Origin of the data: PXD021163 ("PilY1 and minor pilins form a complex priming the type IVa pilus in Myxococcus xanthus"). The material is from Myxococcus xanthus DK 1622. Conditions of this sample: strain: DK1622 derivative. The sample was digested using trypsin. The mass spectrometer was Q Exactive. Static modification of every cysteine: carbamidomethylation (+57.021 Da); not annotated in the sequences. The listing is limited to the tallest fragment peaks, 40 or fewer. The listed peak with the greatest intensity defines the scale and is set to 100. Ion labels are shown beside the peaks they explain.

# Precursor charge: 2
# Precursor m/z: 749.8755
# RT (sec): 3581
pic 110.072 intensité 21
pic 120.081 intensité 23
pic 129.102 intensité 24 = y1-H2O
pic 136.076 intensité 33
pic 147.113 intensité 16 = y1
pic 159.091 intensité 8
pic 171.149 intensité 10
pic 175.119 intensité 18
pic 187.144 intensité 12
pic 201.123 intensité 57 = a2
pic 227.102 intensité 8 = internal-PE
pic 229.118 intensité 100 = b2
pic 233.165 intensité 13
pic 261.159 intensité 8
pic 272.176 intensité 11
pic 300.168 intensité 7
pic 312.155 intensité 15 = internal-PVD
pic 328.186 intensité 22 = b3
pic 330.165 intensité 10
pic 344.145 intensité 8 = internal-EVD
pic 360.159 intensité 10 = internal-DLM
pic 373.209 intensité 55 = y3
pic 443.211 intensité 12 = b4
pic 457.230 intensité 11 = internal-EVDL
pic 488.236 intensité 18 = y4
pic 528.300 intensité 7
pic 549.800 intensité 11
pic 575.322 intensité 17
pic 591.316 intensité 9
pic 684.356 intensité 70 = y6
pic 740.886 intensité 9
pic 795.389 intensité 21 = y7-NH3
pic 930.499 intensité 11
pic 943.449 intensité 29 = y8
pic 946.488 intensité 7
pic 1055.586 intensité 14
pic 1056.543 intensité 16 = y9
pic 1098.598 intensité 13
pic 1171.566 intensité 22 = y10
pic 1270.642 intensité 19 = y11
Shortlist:
1. VEVDLMQPVDPEK (high, 99%)
Modifications: none | Molecular formula: C65H107N15O23S | Calculated monoisotopic mass: 1497.7385 Da | Precursor mass error: -1.4 ppm | Backbone bonds with an ion: 8 of 12 | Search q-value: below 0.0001 | Source protein: VOC domain-containing protein (MXAN_3575, Q1D6F8) | Species: Myxococcus xanthus | Observed mass: 1497.736 Da